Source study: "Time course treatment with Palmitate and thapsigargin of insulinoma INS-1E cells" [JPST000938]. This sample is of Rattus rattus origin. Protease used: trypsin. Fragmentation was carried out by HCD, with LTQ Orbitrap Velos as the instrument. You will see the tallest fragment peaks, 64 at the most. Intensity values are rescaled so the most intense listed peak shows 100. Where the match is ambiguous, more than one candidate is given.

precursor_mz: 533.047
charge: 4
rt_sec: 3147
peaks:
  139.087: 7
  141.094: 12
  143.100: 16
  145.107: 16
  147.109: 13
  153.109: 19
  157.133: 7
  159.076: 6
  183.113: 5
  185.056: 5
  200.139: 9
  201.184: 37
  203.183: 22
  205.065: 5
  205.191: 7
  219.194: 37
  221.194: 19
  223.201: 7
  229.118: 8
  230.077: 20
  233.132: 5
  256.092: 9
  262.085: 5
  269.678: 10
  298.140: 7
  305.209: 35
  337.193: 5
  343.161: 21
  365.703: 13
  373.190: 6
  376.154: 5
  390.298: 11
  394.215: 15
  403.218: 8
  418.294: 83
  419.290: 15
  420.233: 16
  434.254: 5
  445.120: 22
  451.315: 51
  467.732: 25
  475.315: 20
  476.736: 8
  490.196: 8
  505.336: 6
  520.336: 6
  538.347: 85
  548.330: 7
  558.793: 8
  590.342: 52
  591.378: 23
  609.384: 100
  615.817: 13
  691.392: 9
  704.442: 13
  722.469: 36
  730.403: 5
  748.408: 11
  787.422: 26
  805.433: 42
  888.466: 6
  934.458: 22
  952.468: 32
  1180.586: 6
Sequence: [iTRAQ8plex]-IGN[Deamidated]TGGM[Oxidation]LDNILASK[iTRAQ8plex]
Conf.: confident
Modified residues: an iTRAQ 8-plex tag on the N-terminus, deamidation on N3, oxidation on M7 and an iTRAQ 8-plex tag on K15; Chemical formula: C77[13C]14H157N23[15N]2O30S; Theoretical neutral mass: 2128.1659 Da; Explained intensity: 64%; Bond coverage: 12 of 14; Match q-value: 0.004; Residues the ladder does not order: L8-D9, N10-I11
Assigned peaks: y1 at 451.32; y2 at 538.35; y2++ at 269.68; y3 at 609.38; y4 at 722.47; b1 at 418.29; b2 at 475.32; b3 at 590.34; b4 at 691.39; b5 at 748.41; b6 at 805.43; b7 at 952.47; b9 at 1180.59; y2-H2O at 520.34; y3-H2O at 591.38; b5-H2O at 730.40; b6-H2O at 787.42; b7-CH4SO at 888.47; b7-H2O at 934.46; a1 at 390.30; int TG at 159.08; int GM[Oxidation] at 205.07; int LD at 229.12; int DN at 230.08; int GGM[Oxidation] at 262.09; int LDN at 343.16; int M[Oxidation]LD at 376.15; int M[Oxidation]LDN at 490.20; intact tag at 305.21; b1 M+1 at 419.29